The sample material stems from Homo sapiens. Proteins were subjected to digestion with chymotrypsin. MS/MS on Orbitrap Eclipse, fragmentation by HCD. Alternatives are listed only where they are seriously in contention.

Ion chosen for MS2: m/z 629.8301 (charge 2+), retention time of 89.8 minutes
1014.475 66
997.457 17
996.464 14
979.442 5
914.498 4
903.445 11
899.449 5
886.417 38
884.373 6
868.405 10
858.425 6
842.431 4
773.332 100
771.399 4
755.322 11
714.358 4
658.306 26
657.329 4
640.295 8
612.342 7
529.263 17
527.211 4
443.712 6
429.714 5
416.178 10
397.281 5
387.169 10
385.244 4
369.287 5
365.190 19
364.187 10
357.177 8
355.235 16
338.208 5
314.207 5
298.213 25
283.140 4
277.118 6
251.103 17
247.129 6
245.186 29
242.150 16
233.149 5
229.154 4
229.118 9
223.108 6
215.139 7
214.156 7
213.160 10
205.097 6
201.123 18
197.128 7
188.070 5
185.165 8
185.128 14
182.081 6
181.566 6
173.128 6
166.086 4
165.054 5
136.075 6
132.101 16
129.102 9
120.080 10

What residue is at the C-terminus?
Leucine or isoleucine, symbol L/I.

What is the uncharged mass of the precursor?
1257.646 Da, the result of (m/z minus 1.00728) times 2.

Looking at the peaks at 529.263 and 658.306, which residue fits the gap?
Here the gap is 129.043, a match for glutamate (E) with its residue mass of 129.043.

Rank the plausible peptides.
  DGKDLEDLQIL	confident

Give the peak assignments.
{"132.101": "y1", "245.186": "y2", "416.178": "b4", "529.263": "b5", "658.306": "b6", "773.332": "b7", "387.169": "b7(2+)", "886.417": "b8", "443.712": "b8(2+)", "1014.475": "b9", "355.235": "y3-H2O", "283.140": "b3-H2O", "640.295": "b6-H2O", "755.322": "b7-H2O", "868.405": "b8-H2O", "996.464": "b9-H2O", "997.457": "b9-NH3", "858.425": "a8", "201.123": "internal-DL-CO", "214.156": "internal-LQ-CO", "229.118": "internal-DL", "242.150": "internal-LQ", "357.177": "internal-DLQ"}

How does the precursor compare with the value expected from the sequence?
m/z calculated: 629.8299. Resulting error: +0.3 ppm.

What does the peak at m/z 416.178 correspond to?
You are looking at b4 at m/z 416.178, which corresponds to the first 4 residues (DGKD), charge 1+.